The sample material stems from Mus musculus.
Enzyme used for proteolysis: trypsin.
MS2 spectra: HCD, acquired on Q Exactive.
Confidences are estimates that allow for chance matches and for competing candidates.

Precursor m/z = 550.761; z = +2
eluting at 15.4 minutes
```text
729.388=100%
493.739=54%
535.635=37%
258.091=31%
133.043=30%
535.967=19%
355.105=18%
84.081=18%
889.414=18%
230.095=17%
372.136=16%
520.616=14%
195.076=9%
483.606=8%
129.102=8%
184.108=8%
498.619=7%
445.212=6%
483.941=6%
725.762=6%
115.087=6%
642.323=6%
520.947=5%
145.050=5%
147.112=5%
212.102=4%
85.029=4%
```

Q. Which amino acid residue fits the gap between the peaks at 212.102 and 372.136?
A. The gap comes to 160.034. The residue that fits is cysteine (C) with carbamidomethylation, residue mass 160.031.

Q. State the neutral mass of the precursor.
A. Neutral mass: 1099.507 Da; formula: (m/z − 1.00728) × 2.

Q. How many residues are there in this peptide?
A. Length: 8 residues.

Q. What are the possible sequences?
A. NPC(cam)PNK(gg)EK
Estimated probability: 99%
Next best: -

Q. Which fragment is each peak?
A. immonium K-NH3 (84.081), y1-H2O (129.102), immonium C(cam) (133.043), y1 (147.112), a2 (184.108), b2-NH3 (195.076), b2 (212.102), int(PC(cam)-CO) (230.095), int(PC(cam)) (258.091), b3-NH3 (355.105), b3 (372.136), y6 2+ (445.212), y7 2+ (493.739), y5 (729.388), y6 (889.414)